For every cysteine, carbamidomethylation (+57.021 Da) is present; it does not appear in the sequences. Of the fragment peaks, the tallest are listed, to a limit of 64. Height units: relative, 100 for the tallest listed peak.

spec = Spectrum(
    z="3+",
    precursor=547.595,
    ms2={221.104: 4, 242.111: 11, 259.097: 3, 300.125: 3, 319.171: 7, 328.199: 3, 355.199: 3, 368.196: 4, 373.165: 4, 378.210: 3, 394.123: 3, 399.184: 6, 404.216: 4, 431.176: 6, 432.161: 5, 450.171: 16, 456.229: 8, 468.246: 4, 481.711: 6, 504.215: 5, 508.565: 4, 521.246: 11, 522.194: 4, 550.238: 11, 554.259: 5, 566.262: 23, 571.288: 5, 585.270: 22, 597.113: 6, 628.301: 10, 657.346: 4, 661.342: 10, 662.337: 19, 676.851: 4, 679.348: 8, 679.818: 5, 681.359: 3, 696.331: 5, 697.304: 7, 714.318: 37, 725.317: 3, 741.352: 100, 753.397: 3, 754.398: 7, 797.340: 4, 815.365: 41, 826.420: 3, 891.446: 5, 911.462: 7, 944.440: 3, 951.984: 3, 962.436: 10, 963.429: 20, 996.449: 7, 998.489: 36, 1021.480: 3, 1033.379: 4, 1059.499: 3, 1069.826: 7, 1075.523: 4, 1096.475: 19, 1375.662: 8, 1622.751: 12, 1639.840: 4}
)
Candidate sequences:
1. QHSNVLFTEEHGSR: 99%
PTMs: none
Calculated mass: 1639.7703 Da
Protein match: Collagen alpha-5(VI) chain (Col6a5, A6H584)
Position in protein: 930-943
Species: Mus musculus
Termini: one end was not made by the enzyme
Stretches of unproven order: Q1-H2, S3-V5, G12-R14
Marked peaks: y3 = 319.17, y4 = 456.23, y5 = 585.27, y6 = 714.32, y7 = 815.37, y8 = 962.44, y8²⁺ = 481.71, y9 = 1075.52, y12 = 1375.66, b5 = 566.26, b6 = 679.35, b7 = 826.42, y7-H2O = 797.34, y7-H2O²⁺ = 399.18, y8-H2O = 944.44, y12-NH3²⁺ = 679.82, b4-NH3 = 450.17, b6-H2O = 661.34, b6-NH3 = 662.34, b13-NH3²⁺ = 725.32

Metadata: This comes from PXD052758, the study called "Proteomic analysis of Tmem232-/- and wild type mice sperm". The sample was prepared from Mus musculus. Recorded for this sample: material: sperm from caudal epididymis; time: 8 weeks old; multiplexed genotypes: Tmem232 knockout and wild type. Peptides were generated by digestion with trypsin. Data acquired on timsTOF Pro. Fragment peaks have been charge-reduced to 1+ wherever their charge could be determined.